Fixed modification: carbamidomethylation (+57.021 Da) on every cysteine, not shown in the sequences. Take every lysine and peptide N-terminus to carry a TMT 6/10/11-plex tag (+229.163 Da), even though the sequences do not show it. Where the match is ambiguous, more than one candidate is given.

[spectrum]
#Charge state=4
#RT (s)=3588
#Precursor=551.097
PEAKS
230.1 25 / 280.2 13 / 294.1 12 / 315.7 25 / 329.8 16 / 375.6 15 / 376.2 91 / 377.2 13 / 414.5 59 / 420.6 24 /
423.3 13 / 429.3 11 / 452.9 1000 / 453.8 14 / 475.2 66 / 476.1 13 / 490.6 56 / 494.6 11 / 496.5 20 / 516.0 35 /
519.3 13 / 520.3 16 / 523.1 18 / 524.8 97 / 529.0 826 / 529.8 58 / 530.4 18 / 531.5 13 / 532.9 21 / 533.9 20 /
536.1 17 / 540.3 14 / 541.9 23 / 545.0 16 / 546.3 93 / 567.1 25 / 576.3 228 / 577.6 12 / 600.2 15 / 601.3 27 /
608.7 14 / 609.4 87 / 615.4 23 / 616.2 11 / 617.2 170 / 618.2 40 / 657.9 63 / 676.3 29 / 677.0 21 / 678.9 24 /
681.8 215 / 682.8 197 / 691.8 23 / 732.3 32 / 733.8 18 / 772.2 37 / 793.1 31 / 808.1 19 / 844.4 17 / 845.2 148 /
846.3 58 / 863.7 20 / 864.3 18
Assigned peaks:
- 376.2: y1 +K
- 475.2: y2 +V
- 546.3: y3 +A
- 617.2: y4 +A
- 732.3: y5 +D
- 845.2: y6 +I
- 772.2: y10^2+
- 678.9: b6^2+
- 452.9: b6^3+
- 793.1: b8^2+ +ID
- 529.0: b8^3+
- 576.3: b10^3+ +AA
- 609.4: b11^3+ +V
- 377.2: y1 13C
- 476.1: y2 13C
- 618.2: y4 13C
- 846.3: y6 13C
First choice: KAPKEDIDAAVK
Certainty: confident, 99%
PTMs: only the fixed ones | Chemical formula: C88[13C]16H177N19[15N]4O27 | Calculated monoisotopic mass: 2200.3602 Da | Explained intensity: 67% | Bonds covered: 7 of 11 | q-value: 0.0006 | Protein match: Bifunctional glutamate/proline--tRNA ligase (Eprs1, Q8CGC7) | Protein's organism: Mus musculus | Precursor neutral mass: 2200.359 Da

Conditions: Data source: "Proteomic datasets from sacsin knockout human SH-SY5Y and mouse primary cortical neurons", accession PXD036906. The sample under study is from Mus musculus. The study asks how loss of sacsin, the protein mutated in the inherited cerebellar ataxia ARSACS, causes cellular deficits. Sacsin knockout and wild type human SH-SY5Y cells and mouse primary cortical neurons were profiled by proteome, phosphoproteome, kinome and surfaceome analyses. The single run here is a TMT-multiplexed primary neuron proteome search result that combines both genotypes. The proteins had been digested by trypsin. The method of fragmentation was CID. MS2 resolution: low (0.5 m/z tolerance).